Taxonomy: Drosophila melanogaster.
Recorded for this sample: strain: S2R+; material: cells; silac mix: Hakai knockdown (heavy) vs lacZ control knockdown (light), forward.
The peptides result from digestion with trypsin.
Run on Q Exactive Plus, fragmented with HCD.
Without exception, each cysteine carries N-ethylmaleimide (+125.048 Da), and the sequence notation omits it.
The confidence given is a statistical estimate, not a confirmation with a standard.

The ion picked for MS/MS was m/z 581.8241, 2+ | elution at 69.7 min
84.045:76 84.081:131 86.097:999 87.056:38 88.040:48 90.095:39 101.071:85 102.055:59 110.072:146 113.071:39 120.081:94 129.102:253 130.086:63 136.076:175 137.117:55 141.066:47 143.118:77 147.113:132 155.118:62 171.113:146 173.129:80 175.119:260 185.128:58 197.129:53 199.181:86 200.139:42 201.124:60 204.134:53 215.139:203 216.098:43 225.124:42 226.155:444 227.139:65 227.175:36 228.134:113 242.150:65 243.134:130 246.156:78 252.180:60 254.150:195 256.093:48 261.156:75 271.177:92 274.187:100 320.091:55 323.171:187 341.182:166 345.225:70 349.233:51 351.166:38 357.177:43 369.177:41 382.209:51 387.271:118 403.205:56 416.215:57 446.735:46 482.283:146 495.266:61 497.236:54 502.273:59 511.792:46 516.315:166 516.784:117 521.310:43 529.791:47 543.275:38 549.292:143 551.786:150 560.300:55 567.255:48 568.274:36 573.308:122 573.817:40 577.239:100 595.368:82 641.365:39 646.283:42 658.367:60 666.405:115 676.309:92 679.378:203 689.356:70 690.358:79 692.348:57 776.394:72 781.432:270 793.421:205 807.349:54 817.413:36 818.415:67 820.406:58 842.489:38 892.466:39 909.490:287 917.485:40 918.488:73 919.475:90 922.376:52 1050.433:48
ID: (+26.02)-NLQDALHVAR (90%)
Error: +7.0 ppm
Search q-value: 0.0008
Protein match: T-complex protein 1 subunit gamma (CCT3, P48605)
Residues: 392-401
Species: Drosophila melanogaster
Order taken from the database: none
Peak annotations: imm. Q-NH3 (84.045), imm. L/I (86.097), imm. N (87.056), imm. D (88.040), imm. Q (101.071), imm. H (110.072), a_1+ (113.071), b_1+ (141.066), y_1+ (175.119), a_2+ (226.155), y_2+ (246.156), b_2+ (254.150), y_3+ (345.225), int. LQD (357.177), b_3+ (382.209), y_8-NH3++ (446.735), y_4+ (482.283), b_4+ (497.236), y_9++ (511.792), b_5+ (568.274), precursor-NH3++ (573.308), y_5+ (595.368), y_6+ (666.405), y_7+ (781.432), b_7+ (818.415), y_8-NH3+ (892.466), y_8+ (909.490), b_8+ (917.485)